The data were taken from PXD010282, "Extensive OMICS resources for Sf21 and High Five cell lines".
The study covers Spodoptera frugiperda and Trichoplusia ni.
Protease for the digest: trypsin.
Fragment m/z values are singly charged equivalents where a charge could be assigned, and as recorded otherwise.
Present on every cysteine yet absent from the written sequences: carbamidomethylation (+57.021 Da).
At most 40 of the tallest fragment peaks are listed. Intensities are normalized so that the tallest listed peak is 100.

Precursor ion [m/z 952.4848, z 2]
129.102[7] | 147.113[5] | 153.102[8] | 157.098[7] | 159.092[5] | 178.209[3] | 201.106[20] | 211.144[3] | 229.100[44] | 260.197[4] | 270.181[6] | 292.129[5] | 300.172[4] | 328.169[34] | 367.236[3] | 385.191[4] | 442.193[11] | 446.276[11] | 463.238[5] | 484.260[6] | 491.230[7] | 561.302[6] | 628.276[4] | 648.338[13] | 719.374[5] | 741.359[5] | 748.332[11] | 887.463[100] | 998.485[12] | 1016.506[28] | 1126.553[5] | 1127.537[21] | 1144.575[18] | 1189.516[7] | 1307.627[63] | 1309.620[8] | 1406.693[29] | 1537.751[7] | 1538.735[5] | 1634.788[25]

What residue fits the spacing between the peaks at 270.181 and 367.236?
The interval measures 97.055 and matches proline (P), residue mass 97.053.

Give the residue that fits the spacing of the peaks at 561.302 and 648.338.
The gap is 87.036, which matches serine (S), residue mass 87.032.

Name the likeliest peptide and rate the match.
GVLPMVYQEPAASDWLK (prob. 0.99)

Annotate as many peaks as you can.
ion	m/z
a2	129.102
y1	147.113
b2	157.098
W immonium	159.092
int. PM-CO	201.106
int. LP	211.144
int. PM	229.100
y2	260.197
b3	270.181
int. YQ	292.129
int. WL	300.172
int. PMV	328.169
b4	367.236
int. PAASD	442.193
y3	446.276
int. PMVY	491.230
y4	561.302
int. PAASDW	628.276
y5	648.338
y6	719.374
int. PMVYQE	748.332
y8	887.463
y9-H2O	998.485
y9	1016.506
y10-H2O	1126.553
y10-NH3	1127.537
y10	1144.575
y11	1307.627
y12	1406.693
y13	1537.751
y14	1634.788

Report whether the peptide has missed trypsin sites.
It has none.

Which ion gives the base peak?
The identity of the m/z 887.463 peak is y8: the last 8 residues (PAASDWLK), charge 1+.